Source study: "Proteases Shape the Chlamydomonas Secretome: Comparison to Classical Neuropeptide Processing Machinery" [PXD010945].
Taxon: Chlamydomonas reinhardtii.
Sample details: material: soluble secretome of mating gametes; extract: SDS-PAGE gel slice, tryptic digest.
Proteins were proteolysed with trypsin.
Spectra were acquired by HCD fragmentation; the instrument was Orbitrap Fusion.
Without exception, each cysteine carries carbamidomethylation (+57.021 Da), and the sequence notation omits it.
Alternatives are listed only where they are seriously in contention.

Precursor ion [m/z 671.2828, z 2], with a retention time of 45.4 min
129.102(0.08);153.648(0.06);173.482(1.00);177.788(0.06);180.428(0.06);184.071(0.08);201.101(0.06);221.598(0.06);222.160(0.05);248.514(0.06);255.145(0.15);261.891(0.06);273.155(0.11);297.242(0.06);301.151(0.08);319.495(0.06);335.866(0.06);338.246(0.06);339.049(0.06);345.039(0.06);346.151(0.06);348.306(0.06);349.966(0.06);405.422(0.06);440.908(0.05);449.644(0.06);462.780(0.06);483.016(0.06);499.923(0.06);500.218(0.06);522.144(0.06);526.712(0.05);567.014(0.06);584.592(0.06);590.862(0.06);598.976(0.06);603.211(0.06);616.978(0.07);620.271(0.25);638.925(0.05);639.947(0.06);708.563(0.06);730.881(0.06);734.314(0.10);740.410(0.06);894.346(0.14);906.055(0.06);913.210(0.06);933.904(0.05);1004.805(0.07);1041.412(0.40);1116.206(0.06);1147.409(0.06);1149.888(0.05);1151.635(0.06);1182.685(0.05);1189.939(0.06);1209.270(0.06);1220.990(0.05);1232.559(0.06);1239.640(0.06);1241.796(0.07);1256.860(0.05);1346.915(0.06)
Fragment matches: 620.271 [y5], 734.314 [y6 +N], 894.346 [y7 +C], 1041.412 [y8 +F], 301.151 [b4], 129.102 [y1-H2O], 184.071 [b3-H2O], 273.155 [a4]
Best hit: GSGVFCNPCSEK
Conf.: very likely
Modifications: only the fixed ones
Intensity explained: 23%
Bond coverage: 4 of 11
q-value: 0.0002
Protein match: Uncharacterized protein (CHLRE_17g699600v5, A8IQL7)
Taxon: Chlamydomonas reinhardtii
Measured neutral mass: 1340.551 Da
Order not shown by the fragments: G1-V4, P8-K12